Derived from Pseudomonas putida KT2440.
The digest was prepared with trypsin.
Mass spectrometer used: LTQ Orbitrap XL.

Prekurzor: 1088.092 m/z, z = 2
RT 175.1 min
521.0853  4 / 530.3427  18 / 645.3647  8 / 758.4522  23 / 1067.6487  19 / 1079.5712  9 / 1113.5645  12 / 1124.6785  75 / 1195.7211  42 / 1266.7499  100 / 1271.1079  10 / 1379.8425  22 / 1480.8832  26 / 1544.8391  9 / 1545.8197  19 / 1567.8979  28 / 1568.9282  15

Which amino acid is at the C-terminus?
Lysine, K.

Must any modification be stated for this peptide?
No, nothing to report.

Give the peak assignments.
530.3427 y4, 645.3647 y5, 758.4522 y6, 1067.6487 y9, 1124.6785 y10, 1195.7211 y11, 1266.7499 y12, 1379.8425 y13, 1480.8832 y14, 1567.8979 y15, 1079.5712 prec-NH3++

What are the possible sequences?
SSGFTQSTIAAGPLVLDLNRK
Confidence: 0.99

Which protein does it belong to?
Two component system DNA-binding transcriptional dual regulator (phoP, Q88NM1), residues 119 to 139.

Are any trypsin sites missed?
1 skipped, after R20.

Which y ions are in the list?
y4, y5, y6, y9, y10, y11, y12, y13, y14 and y15.